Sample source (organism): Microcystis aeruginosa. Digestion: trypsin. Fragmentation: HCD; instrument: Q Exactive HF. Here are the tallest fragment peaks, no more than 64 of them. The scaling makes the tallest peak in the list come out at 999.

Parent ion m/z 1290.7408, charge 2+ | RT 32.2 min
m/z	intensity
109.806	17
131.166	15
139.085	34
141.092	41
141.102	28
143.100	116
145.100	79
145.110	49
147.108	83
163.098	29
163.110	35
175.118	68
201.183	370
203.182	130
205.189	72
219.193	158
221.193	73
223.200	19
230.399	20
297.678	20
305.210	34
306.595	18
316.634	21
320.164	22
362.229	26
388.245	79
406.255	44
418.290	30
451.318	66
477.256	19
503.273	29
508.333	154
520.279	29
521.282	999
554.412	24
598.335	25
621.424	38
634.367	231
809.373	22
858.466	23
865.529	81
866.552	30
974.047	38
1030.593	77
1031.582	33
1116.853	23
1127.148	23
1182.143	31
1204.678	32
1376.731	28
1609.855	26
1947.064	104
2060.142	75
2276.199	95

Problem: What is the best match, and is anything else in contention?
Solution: [iTRAQ8plex]-TDIPVNIYRPNQPFIGK[iTRAQ8plex] [0.99]

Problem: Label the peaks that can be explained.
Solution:
* 305.210 = cleaved tag
* 406.255 = b1
* 451.318 = y1
* 503.273 = b2-H2O
* 508.333 = y2
* 521.282 = b2
* 621.424 = y3
* 634.367 = b3
* 858.466 = b12^2+
* 865.529 = y5
* 974.047 = y14^2+
* 1030.593 = y15^2+
* 1204.678 = y8
* 1947.064 = y14
* 2060.142 = y15